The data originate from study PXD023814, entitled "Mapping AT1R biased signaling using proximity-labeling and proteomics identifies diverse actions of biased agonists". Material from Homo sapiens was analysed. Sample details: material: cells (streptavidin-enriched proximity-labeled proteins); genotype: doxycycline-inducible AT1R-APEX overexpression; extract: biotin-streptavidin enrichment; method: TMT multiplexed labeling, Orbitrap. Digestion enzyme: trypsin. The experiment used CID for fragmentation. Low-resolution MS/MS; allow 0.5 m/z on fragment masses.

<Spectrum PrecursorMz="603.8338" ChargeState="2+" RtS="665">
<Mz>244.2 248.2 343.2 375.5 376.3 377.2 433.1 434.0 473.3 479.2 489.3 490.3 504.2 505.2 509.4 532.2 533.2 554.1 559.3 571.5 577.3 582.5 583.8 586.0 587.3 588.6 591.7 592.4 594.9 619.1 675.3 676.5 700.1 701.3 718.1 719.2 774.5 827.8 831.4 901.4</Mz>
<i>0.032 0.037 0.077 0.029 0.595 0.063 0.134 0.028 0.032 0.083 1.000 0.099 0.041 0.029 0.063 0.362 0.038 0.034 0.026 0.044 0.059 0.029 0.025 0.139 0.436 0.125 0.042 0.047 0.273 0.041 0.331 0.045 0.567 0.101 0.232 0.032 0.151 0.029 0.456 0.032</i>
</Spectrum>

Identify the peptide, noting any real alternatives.
[+42.0106]-M[+15.9949]NEVSVIK[+229.1629]
Reliability: 99%

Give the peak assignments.
y_2 = 489.3 | y_1 = 376.3 | b_6-18 = 700.1 | b_7 = 831.4 | b_4 = 532.2 | y_4 = 675.3 | precursor-18^2+ = 594.9 | b_6 = 718.1 | y_5 = 774.5 | b_3 = 433.1 | b_6-18 iso1 = 701.3 | y_2 iso1 = 490.3 | y_1 iso1 = 377.2 | y_7^2+ = 509.4 | y_4 iso1 = 676.5 | b_5 = 619.1 | a_4 = 504.2 | b_4 iso1 = 533.2 | b_6 iso1 = 719.2 | b_3 iso1 = 434.0